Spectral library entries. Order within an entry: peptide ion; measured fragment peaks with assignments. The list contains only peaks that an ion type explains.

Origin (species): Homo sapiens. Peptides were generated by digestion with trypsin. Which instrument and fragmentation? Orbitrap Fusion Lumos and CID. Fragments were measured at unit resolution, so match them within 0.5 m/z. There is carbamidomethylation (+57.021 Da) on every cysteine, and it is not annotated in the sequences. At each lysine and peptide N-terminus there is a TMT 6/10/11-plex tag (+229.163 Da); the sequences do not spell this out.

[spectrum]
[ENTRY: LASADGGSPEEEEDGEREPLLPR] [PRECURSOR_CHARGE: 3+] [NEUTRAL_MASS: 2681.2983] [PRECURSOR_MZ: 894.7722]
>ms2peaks
(315.3 257) a1
(343.2 522) b1
(414.3 346) b2
(441.0 894) y7^2+
(501.3 338) b3
(534.0 5566) y9^2+
(572.4 269) b4
(595.4 2345) y5
(596.4 867) y5 isotope
(656.0 1030) y11^2+
(687.5 4119) b5
(688.4 1304) b5 isotope
(720.5 1086) y12^2+
(724.5 507) y6
(744.4 284) b6
(785.1 1298) y13^2+
(801.4 509) b7
(870.5 594) b8-H2O
(871.4 238) b8-H2O isotope
(888.5 258) b8
(941.7 534) y16^2+
(998.8 10000) y18^2+
(1044.7 2744) b18^2+
(1056.2 690) y19^2+
(1066.6 671) y9
(1067.7 521) y9 isotope
(1091.8 335) y20^2+
(1114.6 587) b10
(1115.6 184) b10 isotope
(1135.3 1609) y21^2+
(1149.8 1146) b20^2+
(1170.8 2322) y22^2+
(1206.5 2031) b21^2+
(1243.6 304) b11
(1372.7 375) b12
(1373.7 193) b12 isotope
(1616.7 1594) b14
(1617.7 1132) b14 isotope
Assignment confidence: 0.99

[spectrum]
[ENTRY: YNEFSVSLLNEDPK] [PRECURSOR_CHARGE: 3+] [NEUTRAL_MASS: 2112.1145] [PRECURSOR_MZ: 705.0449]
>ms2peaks
(376.2 566) y1
(473.3 9961) y2
(474.3 2397) y2 isotope
(519.9 1965) b7-H2O^2+
(529.0 1357) b7^2+
(576.5 9146) b8-H2O^2+
(585.4 2842) b8^2+
(588.4 4817) y3
(589.4 1599) y3 isotope
(636.3 583) b3
(637.2 234) b3 isotope
(642.0 8052) b9^2+
(717.4 1742) y4
(718.3 497) y4 isotope
(763.7 10000) b11^2+
(783.4 1004) b4
(784.4 369) b4 isotope
(814.4 2323) y5-NH3
(815.4 513) y5-NH3 isotope
(820.9 886) b12^2+
(831.5 3833) y5
(832.5 1515) y5 isotope
(944.6 623) y6
(945.5 323) y6 isotope
(952.5 408) b6-NH3
(969.5 2766) b6
(970.5 1444) b6 isotope
(1038.5 1171) b7-H2O
(1056.5 607) b7
(1169.6 1075) b8
(1282.7 1276) b9
Assignment confidence: 0.99

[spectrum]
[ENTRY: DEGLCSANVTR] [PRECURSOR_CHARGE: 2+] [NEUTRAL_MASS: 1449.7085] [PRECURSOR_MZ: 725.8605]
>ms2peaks
(276.2 382) y2
(345.2 4082) b1
(375.3 436) y3
(446.2 1680) a2
(474.2 4517) b2
(531.3 1611) b3
(560.3 997) y5
(616.4 1259) a4
(630.4 528) y6-NH3
(644.4 3240) b4
(647.4 1948) y6
(717.1 7114) prec-H2O^2+
(776.4 303) a5
(804.4 3110) b5
(807.4 3435) y7
(808.4 271) y7 isotope
(863.4 234) a6
(873.4 641) b6-H2O
(891.4 1595) b6
(920.5 1206) y8
(944.5 819) b7-H2O
(962.5 2732) b7
(977.6 10000) y9
(978.6 856) y9 isotope
(1048.5 226) a8
(1076.5 4062) b8
(1077.5 535) b8 isotope
(1088.5 983) y10-H2O
(1106.5 6597) y10
(1107.7 453) y10 isotope
(1147.6 400) a9
(1175.6 3704) b9
(1176.6 245) b9 isotope
(1258.6 740) b10-H2O
(1276.6 2104) b10
(1277.7 271) b10 isotope
Assignment confidence: 0.99

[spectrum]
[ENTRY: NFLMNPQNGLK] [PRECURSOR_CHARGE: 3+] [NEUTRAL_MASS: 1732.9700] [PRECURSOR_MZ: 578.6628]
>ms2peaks
(376.3 4929) y1
(377.3 504) y1 isotope
(425.3 364) b5^2+
(443.3 8232) y6^2+
(472.3 595) y2-NH3
(489.4 1923) y2
(490.4 239) y2 isotope
(491.8 1082) y7-NH3^2+ or y7-H2O^2+
(500.4 929) y7^2+
(529.1 3247) b7-H2O^2+
(537.9 1608) b7^2+
(546.4 3713) y3
(547.4 583) y3 isotope
(566.0 597) y8^2+
(572.6 1722) prec-H2O^3+
(594.9 2781) b8^2+
(604.4 1038) b3
(605.4 324) b3 isotope
(622.5 367) y9^2+
(623.4 6743) b9^2+
(643.4 562) y4-NH3
(660.4 2974) y4
(661.4 346) y4 isotope
(679.9 3677) b10^2+
(735.4 2201) b4
(736.4 379) b4 isotope
(788.4 367) y5
(849.5 10000) b5
(850.5 1522) b5 isotope
(885.5 631) y6
(1074.6 367) b7
Assignment confidence: 0.99